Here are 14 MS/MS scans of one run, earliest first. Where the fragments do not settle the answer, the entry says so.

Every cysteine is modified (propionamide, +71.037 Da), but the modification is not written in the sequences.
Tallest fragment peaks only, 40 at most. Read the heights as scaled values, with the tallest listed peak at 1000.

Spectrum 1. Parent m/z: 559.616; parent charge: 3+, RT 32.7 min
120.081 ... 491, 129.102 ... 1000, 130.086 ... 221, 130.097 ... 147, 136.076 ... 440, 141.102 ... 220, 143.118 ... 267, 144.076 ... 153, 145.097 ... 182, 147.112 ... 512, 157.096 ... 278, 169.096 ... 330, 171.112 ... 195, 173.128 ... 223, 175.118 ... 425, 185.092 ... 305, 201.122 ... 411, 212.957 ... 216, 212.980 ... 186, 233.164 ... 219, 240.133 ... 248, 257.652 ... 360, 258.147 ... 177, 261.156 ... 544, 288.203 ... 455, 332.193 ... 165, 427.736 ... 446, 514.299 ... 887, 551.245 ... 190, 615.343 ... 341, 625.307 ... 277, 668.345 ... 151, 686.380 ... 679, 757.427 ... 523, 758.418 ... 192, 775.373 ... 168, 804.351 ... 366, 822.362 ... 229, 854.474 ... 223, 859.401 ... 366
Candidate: SPSPPPDGSPAATPEIR picked at isotope +1
Posterior probability: 99%
Bonds covered: 8 of 16
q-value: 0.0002
Order not shown by the fragments: S1-P2, S3-S9, P14-E15
Marked peaks: 141.102 [int(PA-CO)]; 157.096 [a2]; 169.096 [int(PA)]; 175.118 [y1]; 185.092 [b2]; 240.133 [int(PAA)]; 257.652 [y4(2+)]; 288.203 [y2]; 427.736 [y8(2+)]; 514.299 [y4]; 551.245 [int(PPPDGS)]; 615.343 [y5]; 686.380 [y6]; 757.427 [y7]; 804.351 [b9-H2O]; 822.362 [b9]; 854.474 [y8]

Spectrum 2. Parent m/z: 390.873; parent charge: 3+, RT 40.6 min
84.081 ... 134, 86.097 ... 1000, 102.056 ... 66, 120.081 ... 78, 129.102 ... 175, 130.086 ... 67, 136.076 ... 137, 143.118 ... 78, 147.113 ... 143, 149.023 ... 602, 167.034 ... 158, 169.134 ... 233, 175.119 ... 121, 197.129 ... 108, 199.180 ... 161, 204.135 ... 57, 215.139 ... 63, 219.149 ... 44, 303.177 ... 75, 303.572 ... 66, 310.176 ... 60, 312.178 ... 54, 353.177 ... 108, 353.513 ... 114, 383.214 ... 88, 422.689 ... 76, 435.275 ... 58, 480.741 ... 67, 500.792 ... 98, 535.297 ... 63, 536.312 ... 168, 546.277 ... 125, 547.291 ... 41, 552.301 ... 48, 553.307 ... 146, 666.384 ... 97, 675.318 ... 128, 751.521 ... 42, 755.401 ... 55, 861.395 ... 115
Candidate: LPVWEYAHR
Posterior probability: 99%
Bonds covered: 8 of 8
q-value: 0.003
Order not shown by the fragments: none
Marked peaks: 86.097 [immonium L/I]; 102.056 [immonium E]; 136.076 [immonium Y]; 175.119 [y1]; 312.178 [y2]; 353.177 [y8(3+)]; 353.513 [y8(3+)+i]; 383.214 [y3]; 422.689 [y6-NH3(2+)]; 480.741 [y7(2+)]; 546.277 [y4]; 675.318 [y5]; 861.395 [y6]

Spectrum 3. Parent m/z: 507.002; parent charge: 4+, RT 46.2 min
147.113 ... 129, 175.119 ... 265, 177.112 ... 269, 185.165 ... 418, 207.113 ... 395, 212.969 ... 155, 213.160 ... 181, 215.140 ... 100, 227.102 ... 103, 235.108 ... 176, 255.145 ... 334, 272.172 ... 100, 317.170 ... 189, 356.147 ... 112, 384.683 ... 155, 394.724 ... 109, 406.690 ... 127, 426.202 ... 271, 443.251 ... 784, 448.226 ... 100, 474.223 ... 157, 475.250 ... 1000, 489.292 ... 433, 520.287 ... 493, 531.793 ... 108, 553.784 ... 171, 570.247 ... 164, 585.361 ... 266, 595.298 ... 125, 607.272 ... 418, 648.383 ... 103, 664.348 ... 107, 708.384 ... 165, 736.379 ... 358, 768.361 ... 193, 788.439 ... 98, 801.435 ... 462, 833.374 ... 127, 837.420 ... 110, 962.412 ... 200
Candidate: DTKDFPEELPGM(+15.99)KPFTR picked at isotope +1
Posterior probability: 80%
Competing matches: DTKDFPEELP(+15.99)GMKPFTR picked at isotope +1 - 10%
These differ only in where the modification sits.
Marked peaks, taking the likeliest candidate: 175.119 [y1]; 317.170 [y8(3+)]; 356.147 [int(PEE)]; 443.251 [y8-CH4SO(2+)]; 475.250 [y8(2+)]; 520.287 [y4]; 531.793 [y9(2+)]; 607.272 [b5]; 648.383 [y5]; 788.439 [y7-CH4SO]; 833.374 [b7]; 962.412 [b8]

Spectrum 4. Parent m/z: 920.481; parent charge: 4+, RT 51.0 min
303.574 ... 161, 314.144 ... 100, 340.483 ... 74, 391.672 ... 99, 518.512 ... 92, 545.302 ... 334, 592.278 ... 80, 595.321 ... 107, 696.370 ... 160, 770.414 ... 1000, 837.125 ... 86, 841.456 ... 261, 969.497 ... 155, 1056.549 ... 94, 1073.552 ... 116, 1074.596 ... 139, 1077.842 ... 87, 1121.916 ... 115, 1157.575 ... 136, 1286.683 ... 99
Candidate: GAGQPLATPSVQPSLQPAHPVLPQM(+15.99)TSQAPQPSVSR picked at isotope +3
Posterior probability: 80%
Marked peaks: 314.144 [b4]; 545.302 [y5]; 595.321 [b7]; 696.370 [b8]; 770.414 [y7]; 841.456 [y8]; 969.497 [y9]; 1056.549 [y10]; 1157.575 [y11]

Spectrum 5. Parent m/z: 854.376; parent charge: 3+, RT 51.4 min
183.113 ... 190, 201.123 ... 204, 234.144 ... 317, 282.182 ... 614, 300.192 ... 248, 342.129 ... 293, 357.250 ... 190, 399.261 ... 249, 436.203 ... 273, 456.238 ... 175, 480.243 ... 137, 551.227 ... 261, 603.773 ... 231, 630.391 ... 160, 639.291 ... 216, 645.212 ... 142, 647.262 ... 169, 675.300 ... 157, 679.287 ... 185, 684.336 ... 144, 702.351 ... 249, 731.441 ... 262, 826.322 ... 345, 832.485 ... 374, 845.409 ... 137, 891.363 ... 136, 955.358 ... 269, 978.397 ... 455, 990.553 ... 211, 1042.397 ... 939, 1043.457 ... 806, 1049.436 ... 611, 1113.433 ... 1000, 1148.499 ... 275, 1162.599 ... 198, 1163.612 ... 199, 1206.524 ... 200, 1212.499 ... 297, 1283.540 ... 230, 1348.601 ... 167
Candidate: VTVVCEPEDYAAVASEM(+15.99)QDSDSK picked at isotope +1
Posterior probability: 99%
Bonds covered: 16 of 22
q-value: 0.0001
Order not shown by the fragments: V1-T2, C5-E6, P7-D9, S20-D21, S22-K23
Marked peaks: 183.113 [b2-H2O]; 201.123 [b2]; 234.144 [y2]; 282.182 [b3-H2O]; 300.192 [b3]; 342.129 [int(PED)]; 399.261 [b4]; 436.203 [y4]; 551.227 [y5]; 647.262 [int(PEDYAA)]; 679.287 [y6]; 684.336 [b6-H2O]; 702.351 [b6]; 826.322 [y7]; 891.363 [y8-CH4SO]; 955.358 [y8]; 978.397 [y9-CH4SO]; 1042.397 [y9]; 1043.457 [b9]; 1049.436 [y10-CH4SO]; 1113.433 [y10]; 1148.499 [y11-CH4SO]; 1206.524 [b10]; 1212.499 [y11]; 1283.540 [y12]; 1348.601 [b12]

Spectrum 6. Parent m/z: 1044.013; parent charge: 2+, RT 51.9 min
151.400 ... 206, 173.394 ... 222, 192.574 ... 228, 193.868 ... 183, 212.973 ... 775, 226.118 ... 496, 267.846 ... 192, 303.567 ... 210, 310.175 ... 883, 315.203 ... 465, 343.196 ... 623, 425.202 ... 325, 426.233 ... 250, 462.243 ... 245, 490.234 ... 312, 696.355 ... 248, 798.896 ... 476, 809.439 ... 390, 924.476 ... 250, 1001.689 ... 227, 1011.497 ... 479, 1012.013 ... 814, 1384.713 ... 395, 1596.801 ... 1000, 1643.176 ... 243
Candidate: ATAVM(+15.99)PDGQFKDISLADYK picked at isotope +1
Posterior probability: 90%
Bonds covered: 8 of 18
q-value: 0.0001
Order not shown by the fragments: A1-V4, P6-D7, G8-K11, S14-A16, Y18-K19
Marked peaks: 226.118 [b3-H2O]; 310.175 [y2]; 315.203 [a4]; 343.196 [b4]; 425.202 [y3]; 426.233 [b5-CH4SO]; 490.234 [b5]; 696.355 [y6]; 798.896 [y14(2+)]; 809.439 [y7]; 924.476 [y8]; 1384.713 [y12]; 1596.801 [y14]

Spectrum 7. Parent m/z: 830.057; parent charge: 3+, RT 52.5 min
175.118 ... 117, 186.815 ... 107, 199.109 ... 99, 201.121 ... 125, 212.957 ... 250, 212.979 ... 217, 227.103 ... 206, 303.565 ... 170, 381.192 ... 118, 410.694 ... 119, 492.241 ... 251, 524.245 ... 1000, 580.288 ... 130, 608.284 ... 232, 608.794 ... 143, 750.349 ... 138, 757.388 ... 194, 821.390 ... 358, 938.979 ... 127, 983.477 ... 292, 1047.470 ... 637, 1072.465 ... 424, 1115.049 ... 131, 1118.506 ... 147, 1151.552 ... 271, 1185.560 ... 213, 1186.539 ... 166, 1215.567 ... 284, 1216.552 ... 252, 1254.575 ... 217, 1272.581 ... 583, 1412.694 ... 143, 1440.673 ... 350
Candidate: WDAAREEVDLSPAPEAEVEAM(+15.99)R picked at isotope +1
Posterior probability: 90%
Bonds covered: 9 of 21
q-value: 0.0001
Order not shown by the fragments: W1-D9, P14-E15, E17-V18, E19-M21
Marked peaks: 175.118 [y1]; 199.109 [int(PE-CO)]; 201.121 [int(LS)]; 227.103 [int(PE)]; 492.241 [y9-CH4SO(2+)]; 524.245 [y9(2+)]; 608.284 [y11(2+)]; 750.349 [y6]; 757.388 [y7-CH4SO]; 821.390 [y7]; 983.477 [b18(2+)]; 1047.470 [y9]; 1072.465 [b9]; 1118.506 [y10]; 1185.560 [b10]; 1215.567 [y11]; 1254.575 [b11-H2O]; 1272.581 [b11]; 1440.673 [b13]

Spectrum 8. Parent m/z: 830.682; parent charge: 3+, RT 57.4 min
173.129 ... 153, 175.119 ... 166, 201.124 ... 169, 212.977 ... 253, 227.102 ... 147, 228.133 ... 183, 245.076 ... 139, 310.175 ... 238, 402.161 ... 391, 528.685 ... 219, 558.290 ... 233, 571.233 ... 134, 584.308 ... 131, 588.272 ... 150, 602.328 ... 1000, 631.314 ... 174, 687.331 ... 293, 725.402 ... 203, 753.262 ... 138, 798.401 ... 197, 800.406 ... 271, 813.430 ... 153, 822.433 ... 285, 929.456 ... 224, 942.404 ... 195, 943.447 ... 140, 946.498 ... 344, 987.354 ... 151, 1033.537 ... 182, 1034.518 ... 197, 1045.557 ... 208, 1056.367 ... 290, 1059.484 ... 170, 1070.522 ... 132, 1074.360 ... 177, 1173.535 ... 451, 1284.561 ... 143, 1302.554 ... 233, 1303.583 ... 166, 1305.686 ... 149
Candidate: ECDHSQTDSLEDEEIETFYK picked at isotope +1
Posterior probability: 90%
Bonds covered: 9 of 19
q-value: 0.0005
Order not shown by the fragments: E1-D8, D12-E13, T17-F18, Y19-K20
Marked peaks: 310.175 [y2]; 528.685 [b9-H2O(2+)]; 558.290 [y4]; 687.331 [y5]; 753.262 [b6-H2O]; 800.406 [y6]; 929.456 [y7]; 987.354 [b8]; 1056.367 [b9-H2O]; 1074.360 [b9]; 1173.535 [y9]; 1284.561 [y10-H2O]; 1302.554 [y10]

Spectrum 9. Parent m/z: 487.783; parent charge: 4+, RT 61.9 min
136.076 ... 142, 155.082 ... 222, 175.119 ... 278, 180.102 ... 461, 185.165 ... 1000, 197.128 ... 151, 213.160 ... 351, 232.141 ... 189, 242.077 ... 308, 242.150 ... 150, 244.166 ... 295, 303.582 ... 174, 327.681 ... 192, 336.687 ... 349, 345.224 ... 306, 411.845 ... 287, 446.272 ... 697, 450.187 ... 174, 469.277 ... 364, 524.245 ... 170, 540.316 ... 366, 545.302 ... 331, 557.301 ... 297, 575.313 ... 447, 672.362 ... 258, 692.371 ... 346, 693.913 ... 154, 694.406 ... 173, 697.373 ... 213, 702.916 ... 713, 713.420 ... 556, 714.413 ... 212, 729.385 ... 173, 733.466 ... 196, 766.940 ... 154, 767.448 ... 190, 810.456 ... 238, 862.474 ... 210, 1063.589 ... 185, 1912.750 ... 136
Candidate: VLDSGAPIRIPVGPETLGR picked at isotope +1
Posterior probability: 99%
Bonds covered: 11 of 18
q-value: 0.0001
Order not shown by the fragments: V1-L2, G5-A6, P7-V12
Marked peaks: 155.082 [int(GP)]; 175.119 [y1]; 185.165 [a2]; 197.128 [int(PV)]; 213.160 [b2]; 232.141 [y2]; 327.681 [y6-H2O(2+)]; 336.687 [y6(2+)]; 345.224 [y3]; 446.272 [y4]; 557.301 [y5-H2O]; 575.313 [y5]; 672.362 [y6]; 693.913 [y13-H2O(2+)]; 694.406 [y13-NH3(2+)]; 702.916 [y13(2+)]; 729.385 [y7]; 766.940 [y15(2+)]; 767.448 [y15(2+)+i]; 810.456 [y16(2+)]

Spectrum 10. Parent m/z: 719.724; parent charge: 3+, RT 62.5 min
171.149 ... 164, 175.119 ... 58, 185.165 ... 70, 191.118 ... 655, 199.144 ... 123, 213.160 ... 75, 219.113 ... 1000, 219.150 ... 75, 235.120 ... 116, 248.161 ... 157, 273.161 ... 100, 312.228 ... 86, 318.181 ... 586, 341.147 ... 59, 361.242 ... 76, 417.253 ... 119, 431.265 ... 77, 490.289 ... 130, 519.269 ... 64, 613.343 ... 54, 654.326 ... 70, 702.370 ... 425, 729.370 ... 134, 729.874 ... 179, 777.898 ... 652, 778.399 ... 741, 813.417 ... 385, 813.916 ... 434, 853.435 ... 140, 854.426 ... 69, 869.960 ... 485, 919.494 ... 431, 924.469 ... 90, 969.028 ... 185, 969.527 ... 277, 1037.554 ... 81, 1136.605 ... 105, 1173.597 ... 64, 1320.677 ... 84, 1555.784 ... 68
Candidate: AFVVLAPHFLSRDPDELTK picked at isotope +2
Posterior probability: 99%
Bonds covered: 11 of 18
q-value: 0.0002
Order not shown by the fragments: A1-F2, F9-D13, P14-D15, T18-K19
Marked peaks: 171.149 [int(VV-CO)]; 185.165 [int(VL-CO)]; 191.118 [a2]; 199.144 [int(VV)]; 213.160 [int(VL)]; 219.113 [b2]; 235.120 [int(PH)]; 248.161 [y2]; 312.228 [int(VVL)]; 318.181 [b3]; 361.242 [y3]; 417.253 [b4]; 490.289 [y4]; 702.370 [y6]; 729.370 [y12(2+)]; 729.874 [y12(2+)+i]; 777.898 [y13(2+)]; 778.399 [y13(2+)+i]; 813.417 [y14(2+)]; 813.916 [y14(2+)+i]; 869.960 [y15(2+)]; 919.494 [y16(2+)]; 969.028 [y17(2+)]; 969.527 [y17(2+)+i]; 1320.677 [y11]

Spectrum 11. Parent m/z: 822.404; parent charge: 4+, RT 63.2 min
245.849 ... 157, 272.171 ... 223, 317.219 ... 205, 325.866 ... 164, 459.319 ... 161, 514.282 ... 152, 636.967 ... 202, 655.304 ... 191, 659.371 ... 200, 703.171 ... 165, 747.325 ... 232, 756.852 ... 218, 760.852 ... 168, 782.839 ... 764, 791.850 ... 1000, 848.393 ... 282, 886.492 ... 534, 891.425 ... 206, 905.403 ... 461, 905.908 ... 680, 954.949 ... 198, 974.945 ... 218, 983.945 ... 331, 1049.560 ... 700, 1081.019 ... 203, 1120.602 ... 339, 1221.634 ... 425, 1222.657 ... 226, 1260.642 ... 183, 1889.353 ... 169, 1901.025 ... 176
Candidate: YGHTAGEATHNAVDSAIN(+0.98)VGVTAYNIDNIGIK
Posterior probability: 75%
Competing matches: YGHTAGEATHNAVDSAINVGVTAYNIDNIGIK picked at isotope +1 - 15%
A deamidated peptide is hard to tell from a heavier isotope of the unmodified one.
Marked peaks, taking the likeliest candidate: 317.219 [y3]; 655.304 [b13(2+)]; 659.371 [y6]; 747.325 [b15-H2O(2+)]; 782.839 [b16-H2O(2+)]; 791.850 [b16(2+)]; 848.393 [b17(2+)]; 886.492 [y8]; 905.908 [b18(2+)]; 974.945 [b20-H2O(2+)]; 983.945 [b20(2+)]; 1049.560 [y9]; 1120.602 [y10]; 1221.634 [y11]

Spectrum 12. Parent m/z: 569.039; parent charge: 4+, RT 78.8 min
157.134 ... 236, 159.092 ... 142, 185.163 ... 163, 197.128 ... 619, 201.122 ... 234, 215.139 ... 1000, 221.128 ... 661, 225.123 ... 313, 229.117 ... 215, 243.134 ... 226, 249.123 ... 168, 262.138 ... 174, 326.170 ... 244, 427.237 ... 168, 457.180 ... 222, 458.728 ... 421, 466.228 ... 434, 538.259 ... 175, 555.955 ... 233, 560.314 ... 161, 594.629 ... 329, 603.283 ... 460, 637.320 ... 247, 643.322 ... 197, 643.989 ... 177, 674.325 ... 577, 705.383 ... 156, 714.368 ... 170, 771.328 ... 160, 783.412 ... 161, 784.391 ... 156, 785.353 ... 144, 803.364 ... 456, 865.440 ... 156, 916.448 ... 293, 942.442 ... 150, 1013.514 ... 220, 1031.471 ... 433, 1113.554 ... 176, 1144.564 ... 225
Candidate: ELTFDTHALVLDLEAHGFDK picked at isotope +2
Posterior probability: 99%
Bonds covered: 12 of 19
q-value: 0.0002
Order not shown by the fragments: E1-L2, F4-D5, T6-H7, A8-V10, G17-F18, D19-K20
Marked peaks: 201.122 [int(LD-CO)]; 215.139 [a2]; 221.128 [int(TF-CO)]; 225.123 [b2-H2O]; 229.117 [int(LD)]; 243.134 [b2]; 249.123 [int(TF)]; 262.138 [y2]; 326.170 [b3-H2O]; 457.180 [int(HGFD)]; 458.728 [y8(2+)]; 466.228 [y4]; 555.955 [y15(3+)]; 603.283 [y5]; 643.322 [y17(3+)]; 674.325 [y6]; 705.383 [y13-H2O(2+)]; 714.368 [y13(2+)]; 785.353 [y7-H2O]; 803.364 [y7]; 916.448 [y8]; 1031.471 [y9]; 1144.564 [y10]

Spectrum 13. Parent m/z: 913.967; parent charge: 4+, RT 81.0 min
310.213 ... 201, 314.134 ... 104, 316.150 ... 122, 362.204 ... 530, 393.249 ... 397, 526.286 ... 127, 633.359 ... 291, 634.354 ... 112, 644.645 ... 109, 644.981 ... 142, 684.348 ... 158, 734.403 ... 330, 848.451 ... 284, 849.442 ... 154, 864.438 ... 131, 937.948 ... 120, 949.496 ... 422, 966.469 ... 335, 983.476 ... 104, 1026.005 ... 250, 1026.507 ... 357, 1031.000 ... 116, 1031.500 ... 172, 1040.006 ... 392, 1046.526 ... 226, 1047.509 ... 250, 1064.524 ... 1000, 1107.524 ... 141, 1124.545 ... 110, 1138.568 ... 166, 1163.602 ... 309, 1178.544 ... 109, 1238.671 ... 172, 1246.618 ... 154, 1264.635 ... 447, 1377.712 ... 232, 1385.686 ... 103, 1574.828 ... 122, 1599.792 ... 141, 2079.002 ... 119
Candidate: LPDTVSAIMDRWTLQM(+15.99)GFPVITVDTNTGTISQK picked at isotope +1
Posterior probability: 95%
Bonds covered: 17 of 32
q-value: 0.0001
Order not shown by the fragments: L1-V5, S6-A7, I8-W12, T13-L14, P19-V20, G28-I30, S31-K33
Marked peaks: 310.213 [int(PVI)]; 314.134 [int(PDT)]; 316.150 [int(DTV)]; 362.204 [y3]; 526.286 [b5]; 633.359 [y6]; 684.348 [b7]; 734.403 [y7]; 848.451 [y8]; 864.438 [b15(2+)]; 937.948 [b16(2+)]; 949.496 [y9]; 966.469 [b17(2+)]; 1031.000 [b18-H2O(2+)]; 1031.500 [b18-NH3(2+)]; 1040.006 [b18(2+)]; 1046.526 [y10-H2O]; 1047.509 [y10-NH3]; 1064.524 [y10]; 1163.602 [y11]; 1246.618 [y12-H2O]; 1264.635 [y12]; 1377.712 [y13]; 1385.686 [b12]; 1599.792 [b14]; 2079.002 [b18]

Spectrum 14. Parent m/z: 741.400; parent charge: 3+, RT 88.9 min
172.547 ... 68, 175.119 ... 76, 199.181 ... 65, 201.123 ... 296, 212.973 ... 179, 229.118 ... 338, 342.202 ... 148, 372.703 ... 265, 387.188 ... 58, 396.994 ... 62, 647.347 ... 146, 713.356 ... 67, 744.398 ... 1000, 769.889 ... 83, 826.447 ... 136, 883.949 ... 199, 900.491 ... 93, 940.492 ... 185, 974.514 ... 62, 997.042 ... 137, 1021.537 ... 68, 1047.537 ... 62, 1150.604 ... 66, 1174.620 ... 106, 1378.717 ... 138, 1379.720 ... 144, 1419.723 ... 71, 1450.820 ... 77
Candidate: VEILNELYQQKEM(+15.99)ALQKK picked at isotope +1
Posterior probability: 90%
Bonds covered: 5 of 17
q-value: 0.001
Order not shown by the fragments: V1-E2, N5-Y8, Q9-E12, M13-K18
Marked peaks: 201.123 [a2]; 229.118 [b2]; 342.202 [b3]; 744.398 [b12(2+)]; 883.949 [y14(2+)]; 940.492 [y15(2+)]; 974.514 [b8]; 997.042 [y16(2+)]

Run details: The sample was obtained from Bos taurus. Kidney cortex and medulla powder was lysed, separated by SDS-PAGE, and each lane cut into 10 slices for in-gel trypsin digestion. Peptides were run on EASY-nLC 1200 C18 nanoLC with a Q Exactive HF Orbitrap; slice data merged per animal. Sample conditions: strain: German Holstein; material: kidney cortex and medulla; medium: total mixed ration, 15% crude protein. Protein digestion was performed with trypsin. Tandem mass spectra were obtained on Q Exactive HF.